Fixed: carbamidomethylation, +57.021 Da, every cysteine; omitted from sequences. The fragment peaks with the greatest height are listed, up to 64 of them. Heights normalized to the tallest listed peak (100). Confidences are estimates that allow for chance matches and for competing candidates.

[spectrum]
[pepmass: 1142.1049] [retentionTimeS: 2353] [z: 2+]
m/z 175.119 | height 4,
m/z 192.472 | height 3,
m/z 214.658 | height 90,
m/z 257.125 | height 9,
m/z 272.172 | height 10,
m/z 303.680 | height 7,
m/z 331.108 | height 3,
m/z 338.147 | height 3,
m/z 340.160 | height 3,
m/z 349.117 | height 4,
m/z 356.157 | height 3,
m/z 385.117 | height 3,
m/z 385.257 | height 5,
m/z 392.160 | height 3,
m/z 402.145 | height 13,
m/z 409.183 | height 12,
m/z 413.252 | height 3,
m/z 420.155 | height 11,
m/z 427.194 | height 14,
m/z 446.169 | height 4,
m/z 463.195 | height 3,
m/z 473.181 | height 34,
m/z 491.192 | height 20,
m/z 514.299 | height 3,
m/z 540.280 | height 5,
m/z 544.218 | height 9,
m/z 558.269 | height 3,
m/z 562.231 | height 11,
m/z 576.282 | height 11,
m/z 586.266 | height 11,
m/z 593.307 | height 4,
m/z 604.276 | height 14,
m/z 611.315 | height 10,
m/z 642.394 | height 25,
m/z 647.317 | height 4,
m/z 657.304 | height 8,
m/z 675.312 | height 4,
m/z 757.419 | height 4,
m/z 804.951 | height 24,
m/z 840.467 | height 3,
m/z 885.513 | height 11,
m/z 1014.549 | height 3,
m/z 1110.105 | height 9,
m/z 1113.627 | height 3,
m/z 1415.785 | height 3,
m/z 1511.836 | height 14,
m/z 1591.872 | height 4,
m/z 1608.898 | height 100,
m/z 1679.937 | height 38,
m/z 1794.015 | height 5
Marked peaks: 175.12 (y1 +R), 272.17 (y2 +P), 385.26 (y3 +L), 514.30 (y4 +E), 642.39 (y5 +K), 757.42 (y6 +D), 885.51 (y7 +K), 1014.55 (y8 +E), 1113.63 (y9 +V), 1511.84 (y13), 1608.90 (y14 +P), 804.95 (y14++), 1679.94 (y15 +A), 840.47 (y15++), 349.12 (b4), 420.16 (b5 +A), 491.19 (b6 +A), 604.28 (b7 +I), 675.31 (b8 +A), 1591.87 (y14-NH3), 331.11 (b4-H2O), 356.16 (b5-CH4SO), 402.15 (b5-H2O), 427.19 (b6-CH4SO), 473.18 (b6-H2O), 540.28 (b7-CH4SO), 586.27 (b7-H2O), 611.32 (b8-CH4SO), 657.30 (b8-H2O), 392.16 (a5), 463.20 (a6), 576.28 (a7), 647.32 (a8), 1110.11 (precursor-CH4SO++), 257.13 (GGAA internal)
Best candidate: SM[+15.9949]GGAAIAPPTSLVEKDKELPR
Confidence in the match: 0.99
Molecular formula: C98H167N27O33S; Monoisotopic mass: 2282.1940 Da; Species: Homo sapiens; Stretches of unproven order: S1-G4, P10-L13

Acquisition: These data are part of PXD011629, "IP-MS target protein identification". Recorded for this sample: material: SDS-PAGE gel band of immunoprecipitate; treatment: immunoprecipitation with monoclonal antibody; extract: antibody pull-down, in-gel digest. The proteins had been digested by trypsin. The fragments were produced by HCD.